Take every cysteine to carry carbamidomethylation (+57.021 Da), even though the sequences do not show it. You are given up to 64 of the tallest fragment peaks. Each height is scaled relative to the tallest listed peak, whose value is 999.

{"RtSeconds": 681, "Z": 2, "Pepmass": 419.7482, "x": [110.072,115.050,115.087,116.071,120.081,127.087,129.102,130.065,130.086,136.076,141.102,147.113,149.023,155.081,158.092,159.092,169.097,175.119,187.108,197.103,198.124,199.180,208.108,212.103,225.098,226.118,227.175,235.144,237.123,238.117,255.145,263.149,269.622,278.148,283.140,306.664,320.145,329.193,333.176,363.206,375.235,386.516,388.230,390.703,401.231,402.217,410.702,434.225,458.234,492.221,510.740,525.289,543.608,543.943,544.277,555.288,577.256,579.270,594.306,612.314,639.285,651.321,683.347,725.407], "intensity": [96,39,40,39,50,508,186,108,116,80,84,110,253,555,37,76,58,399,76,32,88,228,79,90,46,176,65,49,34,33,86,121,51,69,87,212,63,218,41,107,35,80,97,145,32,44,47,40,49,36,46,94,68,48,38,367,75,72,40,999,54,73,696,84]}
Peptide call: LLSHNVR
ID confidence: secure
Lower-ranked matches: n/a
Molecular formula: C36H63N13O10
Mass error: -0.3 ppm
Intensity explained: 31%
Bonds covered: 5 of 6
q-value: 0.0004
From protein: AMP deaminase (A0A0F7SNI5)
Position in protein: 464-470
Protein's organism: Phaffia rhodozyma
Order not shown by the fragments: N5-V6
Assignments: {"175.119": "y1", "388.230": "y3", "525.289": "y4", "263.149": "y4++", "612.314": "y5", "306.664": "y5++", "725.407": "y6", "363.206": "y6++", "227.175": "b2", "158.092": "y1-NH3", "594.306": "y5-H2O", "199.180": "a2", "110.072": "H immonium"}

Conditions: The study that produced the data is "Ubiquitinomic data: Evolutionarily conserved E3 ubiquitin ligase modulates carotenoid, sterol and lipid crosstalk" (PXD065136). Source species: Phaffia rhodozyma. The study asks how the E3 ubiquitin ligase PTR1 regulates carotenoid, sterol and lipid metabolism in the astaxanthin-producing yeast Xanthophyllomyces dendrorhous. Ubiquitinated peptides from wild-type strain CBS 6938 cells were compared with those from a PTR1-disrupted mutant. The sample: strain: CBS 6938; material: cells; time: 12 h culture; extract: K-ε-GG ubiquitin remnant peptide enrichment. Enzymatic digestion was performed using trypsin. Fragmentation was carried out by HCD, with Q Exactive HF-X as the instrument.